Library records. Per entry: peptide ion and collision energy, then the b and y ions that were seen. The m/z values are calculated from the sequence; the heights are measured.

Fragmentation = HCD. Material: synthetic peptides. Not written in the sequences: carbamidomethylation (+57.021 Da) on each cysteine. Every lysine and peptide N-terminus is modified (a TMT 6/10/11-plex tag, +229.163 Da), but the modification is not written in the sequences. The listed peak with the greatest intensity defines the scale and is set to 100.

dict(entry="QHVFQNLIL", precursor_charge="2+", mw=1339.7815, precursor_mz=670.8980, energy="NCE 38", masses=[245.19, 358.23, 371.22, 435.25, 492.27, 495.29, 548.81, 594.36, 741.42, 869.48, 983.53, 1096.61], heights=[4, 8, 19, 63, 100, 35, 19, 27, 14, 4, 4, 1], ion=["y(2)", "b(1)", "b(4)(2+)", "b(5)(2+)", "b(6)(2+)", "b(2)", "b(7)(2+)", "b(3)", "b(4)", "b(5)", "b(6)", "b(7)"])

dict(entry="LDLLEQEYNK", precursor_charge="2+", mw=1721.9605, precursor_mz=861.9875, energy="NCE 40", masses=[343.25, 376.28, 458.28, 490.32, 571.37, 653.38, 684.45, 782.42, 813.49, 910.48, 941.55, 1039.53, 1070.59, 1152.61, 1233.66, 1265.69, 1347.70, 1380.72], heights=[18, 23, 100, 19, 40, 21, 26, 11, 27, 11, 14, 12, 15, 7, 4, 7, 3, 4], ion=["b(1)", "y(1)", "b(2)", "y(2)", "b(3)", "y(3)", "b(4)", "y(4)", "b(5)", "y(5)", "b(6)", "y(6)", "b(7)", "y(7)", "b(8)", "y(8)", "b(9)", "y(9)"])

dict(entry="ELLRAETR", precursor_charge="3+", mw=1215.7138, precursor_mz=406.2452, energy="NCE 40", masses=[175.12, 276.17, 316.68, 359.21, 371.24, 373.22, 405.21, 406.76, 429.76, 471.28, 472.30, 476.25, 521.81, 585.38], heights=[62, 75, 3, 100, 14, 3, 13, 3, 12, 7, 67, 38, 4, 14], ion=["y(1)", "y(2)", "y(5)(2+)", "b(1)", "b(4)(2+)", "y(6)(2+)", "y(3)", "b(5)(2+)", "y(7)(2+)", "b(6)(2+)", "b(2)", "y(4)", "b(7)(2+)", "b(3)"])

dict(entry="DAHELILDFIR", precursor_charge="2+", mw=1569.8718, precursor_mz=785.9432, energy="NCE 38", masses=[175.12, 288.20, 345.20, 398.21, 416.23, 435.27, 454.76, 550.30, 553.29, 568.81, 663.38, 682.34, 776.47, 795.42, 889.55, 908.50, 1018.59, 1021.59, 1136.61, 1155.65, 1226.69], heights=[66, 7, 62, 54, 38, 100, 21, 9, 25, 35, 8, 41, 9, 36, 25, 19, 15, 9, 23, 11, 27], ion=["y(1)", "y(2)", "b(1)", "b(5)(2+)", "b(2)", "y(3)", "b(6)(2+)", "y(4)", "b(3)", "b(8)(2+)", "y(5)", "b(4)", "y(6)", "b(5)", "y(7)", "b(6)", "y(8)", "b(7)", "b(8)", "y(9)", "y(10)"])

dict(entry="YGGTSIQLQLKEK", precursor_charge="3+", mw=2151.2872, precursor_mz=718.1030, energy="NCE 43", masses=[376.28, 393.23, 450.26, 488.33, 505.32, 507.28, 608.32, 608.91, 695.36, 808.44, 824.50, 862.58, 889.02, 936.50, 975.66, 1049.58, 1103.72, 1177.64, 1216.80, 1344.86], heights=[82, 46, 21, 11, 54, 22, 44, 6, 100, 44, 6, 22, 5, 52, 16, 13, 7, 16, 5, 5], ion=["y(1)", "b(1)", "b(2)", "y(4)(2+)", "y(2)", "b(3)", "b(4)", "y(6)(2+)", "b(5)", "b(6)", "b(11)(2+)", "y(3)", "b(12)(2+)", "b(7)", "y(4)", "b(8)", "y(5)", "b(9)", "y(6)", "y(7)"])

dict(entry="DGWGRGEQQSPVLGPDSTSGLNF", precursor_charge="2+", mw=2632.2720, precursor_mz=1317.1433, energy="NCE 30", masses=[166.09, 280.13, 345.20, 402.22, 537.27, 588.30, 638.31, 645.32, 725.35, 763.88, 801.42, 820.42, 848.93, 897.46, 937.43, 954.97, 987.48, 994.45, 998.49, 1049.01, 1092.53, 1107.53, 1115.54, 1116.54, 1121.04, 1177.58, 1234.60, 1243.60, 1303.65, 1330.63, 1390.68, 1526.75, 1639.84, 1696.86, 1908.94], heights=[2, 5, 56, 4, 4, 9, 3, 3, 6, 13, 7, 23, 12, 3, 23, 100, 15, 55, 9, 14, 20, 25, 9, 4, 37, 40, 48, 32, 23, 32, 5, 26, 35, 11, 4], ion=["y(1)", "y(2)", "b(1)", "b(2)", "y(5)", "b(3)", "y(6)", "b(4)", "y(7)", "b(12)(2+)", "b(5)", "b(13)(2+)", "b(14)(2+)", "b(15)(2+)", "y(9)", "b(16)(2+)", "b(7)", "y(10)", "b(17)(2+)", "b(18)(2+)", "b(19)(2+)", "y(11)", "b(8)", "y(21)(2+)", "b(20)(2+)", "b(21)(2+)", "b(22)(2+)", "b(9)", "y(13)", "b(10)", "y(14)", "b(12)", "b(13)", "b(14)", "b(16)"])